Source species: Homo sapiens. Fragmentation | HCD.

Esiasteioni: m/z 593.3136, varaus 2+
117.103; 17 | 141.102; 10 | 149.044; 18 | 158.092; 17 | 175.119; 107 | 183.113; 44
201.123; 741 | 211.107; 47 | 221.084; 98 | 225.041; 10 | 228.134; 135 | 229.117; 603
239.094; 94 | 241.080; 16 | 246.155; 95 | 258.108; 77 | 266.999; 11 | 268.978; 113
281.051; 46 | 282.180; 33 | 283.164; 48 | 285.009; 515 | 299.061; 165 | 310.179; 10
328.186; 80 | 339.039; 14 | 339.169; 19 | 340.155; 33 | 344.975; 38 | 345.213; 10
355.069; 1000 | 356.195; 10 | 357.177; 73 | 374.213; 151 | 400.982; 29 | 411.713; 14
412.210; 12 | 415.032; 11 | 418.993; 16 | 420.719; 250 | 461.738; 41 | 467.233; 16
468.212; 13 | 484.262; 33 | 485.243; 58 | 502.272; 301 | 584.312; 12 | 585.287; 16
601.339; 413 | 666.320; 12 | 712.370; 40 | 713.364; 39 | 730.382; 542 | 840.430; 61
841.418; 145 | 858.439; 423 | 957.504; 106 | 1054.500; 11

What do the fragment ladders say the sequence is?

The precursor sits at m/z 593.3136 with charge 2+, so the neutral mass is 1184.613 Da.

y ladder (C-terminus first), start = water + proton (19.018):
y1 175.119: +156.101 = R
y2 246.155: +71.036 = A
y3 374.213: +128.058 = Q
y4 502.272: +128.059 = Q
y5 601.339: +99.067 = V
y6 730.382: +129.043 = E
y7 858.439: +128.057 = Q
y8 957.504: +99.065 = V
MH+ - last y ion: 228.12 = tentatively D + L/I, or E + V, order unknown

From the N-terminus, the b series, with one proton (1.007) as its origin:
b2 229.117: +228.110 = tentatively D + L/I, or E + V, or M + P, order unknown
b3 328.186: +99.069 = V
b5 585.287: +257.101 = tentatively A + W, or C(+57.02) + P, or E + Q, order unknown

Sequence with mass gaps: [228.110]VQEVQQAR.

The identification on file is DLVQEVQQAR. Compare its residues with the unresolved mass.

DL weighs 228.111, for the gap of 228.110.
The peptide's calculated mass is 1184.615 Da.

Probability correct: 0.99
Labelled peaks: 175.119 [y1], 246.155 [y2], 374.213 [y3], 502.272 [y4], 601.339 [y5], 730.382 [y6], 858.439 [y7], 957.504 [y8], 229.117 [b2], 328.186 [b3], 585.287 [b5], 158.092 [y1-NH3], 484.262 [y4-H2O], 485.243 [y4-NH3], 712.370 [y6-H2O], 840.430 [y7-H2O], 841.418 [y7-NH3], 420.719 [y7-H2O^2+], 211.107 [b2-H2O], 310.179 [b3-H2O], 201.123 [a2], 584.312 [p-H2O^2+], 228.134 [int(VQ)], 258.108 [int(QE)], 356.195 [int(VQQ)], 357.177 [int(VQE)]